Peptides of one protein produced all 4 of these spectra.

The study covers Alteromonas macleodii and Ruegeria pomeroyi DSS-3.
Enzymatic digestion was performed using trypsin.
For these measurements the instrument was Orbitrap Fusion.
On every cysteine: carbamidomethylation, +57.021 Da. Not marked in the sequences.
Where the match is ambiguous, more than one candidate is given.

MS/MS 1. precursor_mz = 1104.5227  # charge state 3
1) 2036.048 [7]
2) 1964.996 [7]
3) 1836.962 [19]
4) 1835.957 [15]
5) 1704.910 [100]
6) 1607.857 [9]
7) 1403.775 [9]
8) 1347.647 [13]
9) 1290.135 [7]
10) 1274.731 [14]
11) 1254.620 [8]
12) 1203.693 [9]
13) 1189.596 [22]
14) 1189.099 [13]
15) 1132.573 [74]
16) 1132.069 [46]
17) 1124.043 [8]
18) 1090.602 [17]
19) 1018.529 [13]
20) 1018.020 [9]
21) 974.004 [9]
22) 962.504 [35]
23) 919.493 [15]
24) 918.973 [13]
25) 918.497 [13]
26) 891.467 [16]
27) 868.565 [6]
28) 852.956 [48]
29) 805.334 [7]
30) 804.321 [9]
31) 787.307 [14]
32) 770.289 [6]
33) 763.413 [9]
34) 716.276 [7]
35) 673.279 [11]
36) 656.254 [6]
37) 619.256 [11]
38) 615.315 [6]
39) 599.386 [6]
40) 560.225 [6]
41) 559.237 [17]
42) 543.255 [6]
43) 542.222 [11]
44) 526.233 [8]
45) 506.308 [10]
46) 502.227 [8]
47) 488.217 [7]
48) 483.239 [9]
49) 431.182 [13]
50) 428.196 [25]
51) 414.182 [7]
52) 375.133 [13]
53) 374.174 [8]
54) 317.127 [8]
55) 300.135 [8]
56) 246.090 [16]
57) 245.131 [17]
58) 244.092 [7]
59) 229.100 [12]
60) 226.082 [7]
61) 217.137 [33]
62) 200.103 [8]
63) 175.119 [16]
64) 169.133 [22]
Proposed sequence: LMENMNAMNPMAQMPGFEALKAQQEAFIR
Confidence: high
Assignments: 1704.910 = y15, 1132.573 = y20++ M+1, 852.956 = y15++, 1132.069 = y20++, 962.504 = y8, 217.137 = a2, 428.196 = int(PMAQ), 1189.596 = y21++ M+1, 1836.962 = y16 M+1, 559.237 = int(PMAQM), 1090.602 = y9, 245.131 = b2, 175.119 = y1, 891.467 = y7, 246.090 = int(NM), 1835.957 = y16, 787.307 = b7-NH3, 1274.731 = y11, 1018.529 = y18++ M+1, 1189.099 = y21++, 375.133 = int(MEN), 229.100 = int(PM), 619.256 = b5, 506.308 = y4, 1607.857 = y14, 763.413 = y6, 1203.693 = y10, 974.004 = y17-NH3++, 1403.775 = y12, 1018.020 = y18++, 300.135 = int(PMA), 200.103 = int(AQ), 502.227 = int(PGFEA), 1254.620 = y22++, 317.127 = int(MNA), 374.174 = b3, 716.276 = b6-NH3, 1290.135 = y23++, 414.182 = int(AMNP), 488.217 = b4, 226.082 = int(EN-H2O), 244.092 = int(EN), 615.315 = int(PGFEAL)

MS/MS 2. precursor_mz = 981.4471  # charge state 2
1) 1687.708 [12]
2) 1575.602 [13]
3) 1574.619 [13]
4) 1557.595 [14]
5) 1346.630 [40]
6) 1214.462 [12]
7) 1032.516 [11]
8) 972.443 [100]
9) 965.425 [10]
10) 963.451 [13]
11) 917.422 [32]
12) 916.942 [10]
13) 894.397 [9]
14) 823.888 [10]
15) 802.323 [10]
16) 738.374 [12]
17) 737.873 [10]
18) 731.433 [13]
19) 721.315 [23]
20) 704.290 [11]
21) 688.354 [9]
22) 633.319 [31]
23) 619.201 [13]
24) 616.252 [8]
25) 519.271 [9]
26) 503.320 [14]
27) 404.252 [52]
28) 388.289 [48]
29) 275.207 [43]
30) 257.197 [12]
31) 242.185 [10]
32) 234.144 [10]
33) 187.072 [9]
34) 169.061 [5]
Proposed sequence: EGEGDKGEQGEDLDDIKK
Confidence: high
Assignments: 972.443 = prec-H2O++, 388.289 = y3, 275.207 = y2, 1346.630 = y12, 503.320 = y4, 1557.595 = b15-NH3, 731.433 = y6, 1574.619 = b15, 738.374 = y13++ M+1, 1687.708 = b16, 257.197 = y2-H2O, 1214.462 = b12-NH3, 1032.516 = y9, 737.873 = y13++, 242.185 = int(IK), 823.888 = y15++, 916.942 = y17++, 802.323 = b8, 187.072 = b2, 616.252 = b6, 169.061 = b2-H2O

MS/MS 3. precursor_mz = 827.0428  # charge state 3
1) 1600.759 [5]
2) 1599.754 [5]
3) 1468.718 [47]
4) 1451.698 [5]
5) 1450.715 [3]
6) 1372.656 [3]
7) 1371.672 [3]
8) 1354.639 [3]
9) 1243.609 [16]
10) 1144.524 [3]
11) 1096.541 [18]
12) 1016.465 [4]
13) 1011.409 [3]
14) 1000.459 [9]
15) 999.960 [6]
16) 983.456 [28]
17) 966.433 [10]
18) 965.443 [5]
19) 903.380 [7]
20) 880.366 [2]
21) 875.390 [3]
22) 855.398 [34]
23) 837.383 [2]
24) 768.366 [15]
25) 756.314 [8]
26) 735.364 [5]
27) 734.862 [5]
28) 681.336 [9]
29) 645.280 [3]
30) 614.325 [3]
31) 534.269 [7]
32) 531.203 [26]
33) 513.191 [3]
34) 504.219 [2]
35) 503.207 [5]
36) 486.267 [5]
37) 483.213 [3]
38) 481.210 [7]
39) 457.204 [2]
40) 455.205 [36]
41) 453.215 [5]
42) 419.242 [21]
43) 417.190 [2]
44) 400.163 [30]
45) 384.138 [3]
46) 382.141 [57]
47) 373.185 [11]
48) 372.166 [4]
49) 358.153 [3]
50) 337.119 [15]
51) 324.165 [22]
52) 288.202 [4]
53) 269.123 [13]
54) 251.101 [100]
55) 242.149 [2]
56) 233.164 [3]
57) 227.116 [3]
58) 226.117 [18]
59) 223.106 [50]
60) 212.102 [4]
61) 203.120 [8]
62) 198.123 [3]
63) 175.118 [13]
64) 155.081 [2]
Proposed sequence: SYMVPGGGMMPQFLQSSFDMLR
Confidence: fairly high
Assignments: 251.101 = b2, 382.141 = b3, 223.106 = a2, 1468.718 = y12, 855.398 = y7, 400.163 = int(PGGGM), 983.456 = y8, 531.203 = int(PGGGMM), 419.242 = y3, 1096.541 = y9, 226.117 = int(PQ), 1243.609 = y10, 768.366 = y6, 269.123 = int(PGGG), 175.118 = y1, 373.185 = int(PQF), 966.433 = y8-NH3, 681.336 = y5, 1000.459 = y18++ M+1, 534.269 = y4, 481.210 = b4, 999.960 = y18++, 735.364 = y12++ M+1, 453.215 = a4, 1451.698 = y12-NH3, 1600.759 = y13 M+1, 734.862 = y12++, 1599.754 = y13, 965.443 = y8-H2O, 486.267 = int(PQFL), 212.102 = int(PGG), 288.202 = y2, 614.325 = int(PQFLQ), 1371.672 = y11, 1354.639 = y11-NH3, 1011.409 = b10, 1450.715 = y12-H2O, 198.123 = int(PQ-CO), 155.081 = int(PG), 880.366 = b9, 837.383 = y7-H2O, 242.149 = int(LQ)

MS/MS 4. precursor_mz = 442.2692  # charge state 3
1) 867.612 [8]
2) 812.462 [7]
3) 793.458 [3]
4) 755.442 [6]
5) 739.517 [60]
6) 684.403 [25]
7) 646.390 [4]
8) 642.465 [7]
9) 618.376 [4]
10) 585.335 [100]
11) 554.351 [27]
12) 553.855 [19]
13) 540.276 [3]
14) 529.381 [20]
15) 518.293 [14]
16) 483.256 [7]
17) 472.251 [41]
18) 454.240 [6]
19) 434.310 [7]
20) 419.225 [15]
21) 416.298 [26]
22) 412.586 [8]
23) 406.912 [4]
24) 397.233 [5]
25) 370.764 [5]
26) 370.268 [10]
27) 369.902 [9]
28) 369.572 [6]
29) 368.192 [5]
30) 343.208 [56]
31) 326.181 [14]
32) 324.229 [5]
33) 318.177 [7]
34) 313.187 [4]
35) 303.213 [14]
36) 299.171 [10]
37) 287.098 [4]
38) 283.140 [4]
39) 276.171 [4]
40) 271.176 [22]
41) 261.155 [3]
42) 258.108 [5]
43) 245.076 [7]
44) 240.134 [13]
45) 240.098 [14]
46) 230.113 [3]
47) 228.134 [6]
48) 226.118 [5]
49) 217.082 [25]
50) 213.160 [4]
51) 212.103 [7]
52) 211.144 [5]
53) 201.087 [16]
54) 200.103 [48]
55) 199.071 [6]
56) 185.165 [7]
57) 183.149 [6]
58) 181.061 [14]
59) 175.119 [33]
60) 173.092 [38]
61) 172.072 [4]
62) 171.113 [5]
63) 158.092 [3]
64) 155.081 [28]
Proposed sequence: AEQEKPLLIKR
Confidence: high
Assignments: 739.517 = y6, 173.092 = a2, 175.119 = y1, 554.351 = y9-NH3++, 416.298 = y3, 529.381 = y4, 553.855 = y9-H2O++, 201.087 = b2, 303.213 = y2, 867.612 = y7, 642.465 = y5, 434.310 = y7++, 483.256 = int(QEKP), 324.229 = int(PLL), 618.376 = y10-H2O++, 158.092 = y1-NH3

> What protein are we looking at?
Polyhydroxyalkanoate synthesis repressor PhaR (SPO1294, Q5LTW6, Ruegeria pomeroyi).

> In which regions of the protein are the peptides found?
AEQEKPLLIKR (2-12), SYMVPGGGMMPQFLQSSFDMLR (84-105), LMENMNAMNPMAQMPGFEALKAQQEAFIR (111-139), EGEGDKGEQGEDLDDIKK (155-172).

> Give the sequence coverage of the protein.
80 of the 185 residues, or 43%.